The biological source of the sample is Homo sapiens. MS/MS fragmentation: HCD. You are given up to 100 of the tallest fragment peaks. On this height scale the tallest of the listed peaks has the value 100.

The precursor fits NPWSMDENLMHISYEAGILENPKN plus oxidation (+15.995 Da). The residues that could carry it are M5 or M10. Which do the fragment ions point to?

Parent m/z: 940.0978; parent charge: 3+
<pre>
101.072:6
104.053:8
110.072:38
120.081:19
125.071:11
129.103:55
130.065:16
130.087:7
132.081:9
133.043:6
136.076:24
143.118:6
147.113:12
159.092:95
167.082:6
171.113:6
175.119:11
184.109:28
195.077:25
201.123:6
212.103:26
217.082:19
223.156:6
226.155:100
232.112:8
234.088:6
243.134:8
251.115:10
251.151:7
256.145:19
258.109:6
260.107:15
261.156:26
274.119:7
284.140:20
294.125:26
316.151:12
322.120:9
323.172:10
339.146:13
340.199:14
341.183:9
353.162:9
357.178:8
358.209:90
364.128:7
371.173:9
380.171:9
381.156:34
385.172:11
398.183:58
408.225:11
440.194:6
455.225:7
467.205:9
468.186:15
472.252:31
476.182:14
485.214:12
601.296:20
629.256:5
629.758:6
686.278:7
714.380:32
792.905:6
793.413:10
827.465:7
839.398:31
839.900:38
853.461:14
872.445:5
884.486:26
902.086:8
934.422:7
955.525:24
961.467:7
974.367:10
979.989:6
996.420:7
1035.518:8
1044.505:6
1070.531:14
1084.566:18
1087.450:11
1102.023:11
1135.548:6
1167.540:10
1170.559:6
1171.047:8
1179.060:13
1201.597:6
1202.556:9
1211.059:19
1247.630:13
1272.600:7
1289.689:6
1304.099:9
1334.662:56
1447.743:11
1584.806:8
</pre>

Site = M10; peptide = NPWSMDENLM[Oxidation]HISYEAGILENPKN. M10 accounts for b8 at 974.367, b9 at 1087.450 and y19^2 at 1102.023, which M5 cannot do.

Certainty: 0.99
Fragment ions: 261.156 y2 | 358.209 y3 | 472.252 y4 | 601.296 y5 | 714.380 y6 | 827.465 y7 | 884.486 y8 | 955.525 y9 | 1084.566 y10 | 1247.630 y11 | 1334.662 y12 | 1447.743 y13 | 1584.806 y14 | 792.905 y14^2 | 979.989 y17^2 | 1044.505 y18^2 | 1102.023 y19^2 | 1167.540 y20^2 | 1211.059 y21^2 | 1304.099 y22^2 | 902.086 y23^3 | 212.103 b2 | 398.183 b3 | 485.214 b4 | 974.367 b8 | 1087.450 b9 | 686.278 b11^2 | 996.420 b17^2 | 340.199 y3-H2O | 341.183 y3-NH3 | 455.225 y4-NH3 | 1135.548 y20-CH4SO^2 | 1179.060 y21-CH4SO^2 | 1202.556 y21-NH3^2 | 195.077 b2-NH3 | 380.171 b3-H2O | 381.156 b3-NH3 | 467.205 b4-H2O | 468.186 b4-NH3 | 184.109 a2 | 934.422 precursor-NH3^3 | 143.118 int. GI-CO | 171.113 int. GI | 201.123 int. IS | 223.156 int. HI-CO | 226.155 int. PK | 243.134 int. LE | 251.151 int. HI | 256.145 int. PW-CO | 258.109 int. EAG | 274.119 int. WS | 284.140 int. PW | 353.162 int. PWS-H2O | 357.178 int. ENL | 371.173 int. PWS | 104.053 immonium M | 110.072 immonium H | 136.076 immonium Y | 159.092 immonium W | 793.413 y14^2 iso1